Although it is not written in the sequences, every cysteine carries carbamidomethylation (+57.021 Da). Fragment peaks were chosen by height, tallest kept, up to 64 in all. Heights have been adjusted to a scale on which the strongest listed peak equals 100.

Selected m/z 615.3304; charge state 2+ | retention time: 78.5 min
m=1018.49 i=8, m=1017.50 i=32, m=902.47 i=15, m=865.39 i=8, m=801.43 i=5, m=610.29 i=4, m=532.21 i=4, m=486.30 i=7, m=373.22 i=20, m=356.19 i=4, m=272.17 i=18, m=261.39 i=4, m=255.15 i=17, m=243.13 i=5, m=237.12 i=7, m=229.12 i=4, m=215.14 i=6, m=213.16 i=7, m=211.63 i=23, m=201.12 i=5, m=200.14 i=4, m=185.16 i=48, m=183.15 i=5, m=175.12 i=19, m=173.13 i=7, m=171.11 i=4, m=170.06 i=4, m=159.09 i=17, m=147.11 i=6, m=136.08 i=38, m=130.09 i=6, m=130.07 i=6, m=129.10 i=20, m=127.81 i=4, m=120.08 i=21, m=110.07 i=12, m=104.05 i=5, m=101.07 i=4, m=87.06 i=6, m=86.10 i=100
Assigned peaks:
mz,ion
86.10,Imm-L/I
159.09,Imm-W
175.12,y1
185.16,a2
213.16,b2
215.14,int(EI-CO)
243.13,int(EI)
356.19,y3-NH3
373.22,y3
486.30,y4
532.21,int(DTWE)
801.43,y6
902.47,y7
1017.50,y8
Peptide call: LVDTWEIPTR - confident, 99%
Mods: none; Molecular formula: C56H88N14O17; Precursor error: +0.9 ppm; Explained intensity: 54%; Neutral mass: 1228.646 Da; Stretches of unproven order: L1-V2, W5-E6, P8-T9

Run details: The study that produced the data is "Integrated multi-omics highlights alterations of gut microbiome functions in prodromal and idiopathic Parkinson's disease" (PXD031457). Fecal proteins reduced (DTT), alkylated (iodoacetamide), SP3 bead clean-up, trypsin digestion, two peptide elution fractions; nanoLC on Acclaim PepMap C18 coupled via TriVersa NanoMate to Q Exactive HF, full MS 350-1550 m/z at 120,000 resolution, label-free. The sample: organism: human gut metagenome; material: feces. Digest: trypsin. Instrument used: Q Exactive HF.